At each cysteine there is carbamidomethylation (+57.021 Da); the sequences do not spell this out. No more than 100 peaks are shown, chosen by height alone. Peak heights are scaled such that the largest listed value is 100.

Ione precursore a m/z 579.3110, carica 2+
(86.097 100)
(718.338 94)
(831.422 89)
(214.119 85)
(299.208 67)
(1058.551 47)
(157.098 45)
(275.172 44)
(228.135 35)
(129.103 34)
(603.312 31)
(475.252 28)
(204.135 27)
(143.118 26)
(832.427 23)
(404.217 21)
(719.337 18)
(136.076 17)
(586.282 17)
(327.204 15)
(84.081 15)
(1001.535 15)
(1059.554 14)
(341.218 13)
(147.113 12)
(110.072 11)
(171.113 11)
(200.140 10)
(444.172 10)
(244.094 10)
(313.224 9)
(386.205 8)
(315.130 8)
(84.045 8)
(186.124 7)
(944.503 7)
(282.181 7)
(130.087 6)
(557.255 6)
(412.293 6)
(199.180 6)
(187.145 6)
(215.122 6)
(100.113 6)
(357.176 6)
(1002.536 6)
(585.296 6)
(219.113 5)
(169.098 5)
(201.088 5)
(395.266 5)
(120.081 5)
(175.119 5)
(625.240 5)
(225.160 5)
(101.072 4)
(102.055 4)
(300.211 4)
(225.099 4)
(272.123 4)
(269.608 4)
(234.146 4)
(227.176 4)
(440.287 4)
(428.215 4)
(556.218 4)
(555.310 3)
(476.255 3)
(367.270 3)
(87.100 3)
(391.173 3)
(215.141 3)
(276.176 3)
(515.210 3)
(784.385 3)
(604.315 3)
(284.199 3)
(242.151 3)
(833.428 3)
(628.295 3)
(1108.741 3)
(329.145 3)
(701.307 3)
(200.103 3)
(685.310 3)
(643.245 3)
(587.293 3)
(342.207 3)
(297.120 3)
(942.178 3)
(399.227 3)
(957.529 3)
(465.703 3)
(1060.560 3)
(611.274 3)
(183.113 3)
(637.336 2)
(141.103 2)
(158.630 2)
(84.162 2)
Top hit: VGGLLDQAEAGK
Assignment confidence: high, 99%
Modifications: none
Chemical formula: C49H84N14O18
Theoretical neutral mass: 1156.6088 Da
Precursor error: -1.2 ppm
Backbone bonds with an ion: 11 of 11
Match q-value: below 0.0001
Source protein: Integral membrane protein (FUG_LOCUS133119, A0A2H3GB62)
Protein positions: 27-38
Taxon: Gibberella zeae
Measured neutral mass: 1156.607 Da
Fragment annotation:
ion	m/z
y1	147.113
y2	204.135
y3	275.172
y4	404.217
y5	475.252
y6	603.312
y7	718.338
y8	831.422
y9	944.503
y10	1001.535
y11	1058.551
b2	157.098
b3	214.119
b4	327.204
b5	440.287
b6	555.310
y1-NH3	130.087
y4-H2O	386.205
y6-H2O	585.296
y6-NH3	586.282
y7-NH3	701.307
a2	129.103
a3	186.124
a4	299.208
a5	412.293
int. GL-CO	143.118
int. GL	171.113
int. LL-CO	199.180
int. QA	200.103
int. AE	201.088
int. LL	227.176
int. GGL	228.135
int. DQ	244.094
int. AEA	272.123
int. GLL	284.199
int. DQA	315.130
int. QAE	329.145
int. GGLL	341.218
int. LDQ	357.176
int. GLLD	399.227
int. LDQA	428.215
int. DQAE	444.172
Imm-E-H2O	84.045
Imm-K-NH3	84.081
Imm-L/I	86.097
Imm-Q	101.072
Imm-E	102.055
Imm-L/I isotope	87.100
b3 isotope	215.122
y3 isotope	276.176
a4 isotope	300.211
y5 isotope	476.255
y6 isotope	604.315
y7 isotope	719.337
y8 isotope	832.427
y8 2nd isotope	833.428
y10 isotope	1002.536
y11 isotope	1059.554
y11 2nd isotope	1060.560

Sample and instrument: In terms of species, the sample is from Fusarium graminearum. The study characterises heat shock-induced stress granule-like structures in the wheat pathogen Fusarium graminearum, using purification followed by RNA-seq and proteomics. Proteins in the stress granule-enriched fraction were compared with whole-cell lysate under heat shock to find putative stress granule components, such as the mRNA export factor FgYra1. Proteins were subjected to digestion with trypsin. Data acquired on Q Exactive.